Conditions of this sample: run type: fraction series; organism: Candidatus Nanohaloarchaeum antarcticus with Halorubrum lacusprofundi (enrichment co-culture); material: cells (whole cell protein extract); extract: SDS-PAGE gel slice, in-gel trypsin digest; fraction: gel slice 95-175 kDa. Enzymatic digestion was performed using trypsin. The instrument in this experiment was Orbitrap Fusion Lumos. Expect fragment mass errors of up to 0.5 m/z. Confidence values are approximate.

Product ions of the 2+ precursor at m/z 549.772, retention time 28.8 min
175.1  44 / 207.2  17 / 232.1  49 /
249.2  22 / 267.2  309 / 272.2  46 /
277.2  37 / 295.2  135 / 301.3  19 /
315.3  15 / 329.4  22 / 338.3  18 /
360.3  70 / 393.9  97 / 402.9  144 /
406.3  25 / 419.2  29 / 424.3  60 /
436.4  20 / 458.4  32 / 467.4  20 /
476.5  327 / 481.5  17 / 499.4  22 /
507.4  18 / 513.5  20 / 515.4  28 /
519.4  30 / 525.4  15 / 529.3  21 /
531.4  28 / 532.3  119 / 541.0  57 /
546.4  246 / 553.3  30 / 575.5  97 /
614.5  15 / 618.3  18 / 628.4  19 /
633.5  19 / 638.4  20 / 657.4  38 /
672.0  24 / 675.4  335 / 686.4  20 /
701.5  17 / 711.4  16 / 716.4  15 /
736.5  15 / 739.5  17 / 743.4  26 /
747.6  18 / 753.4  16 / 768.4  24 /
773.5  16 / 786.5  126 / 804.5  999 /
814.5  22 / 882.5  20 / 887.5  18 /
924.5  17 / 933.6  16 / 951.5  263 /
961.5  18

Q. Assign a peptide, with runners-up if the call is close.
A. FFEEWKGR (secure, 99%)

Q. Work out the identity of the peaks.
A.
804.5 → y6
675.4 → y5
476.5 → y7²⁺
267.2 → a2
951.5 → y7
546.4 → y4
402.9 → y6²⁺
295.2 → b2
786.5 → y6-H2O
393.9 → y6-H2O²⁺
360.3 → y3
424.3 → b3
232.1 → y2
175.1 → y1
657.4 → y5-H2O
277.2 → b2-H2O
553.3 → b4
406.3 → b3-H2O
529.3 → y4-NH3

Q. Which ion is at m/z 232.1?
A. Assignment for m/z 232.1: y2, i.e. the last 2 residues (GR), charge 1+.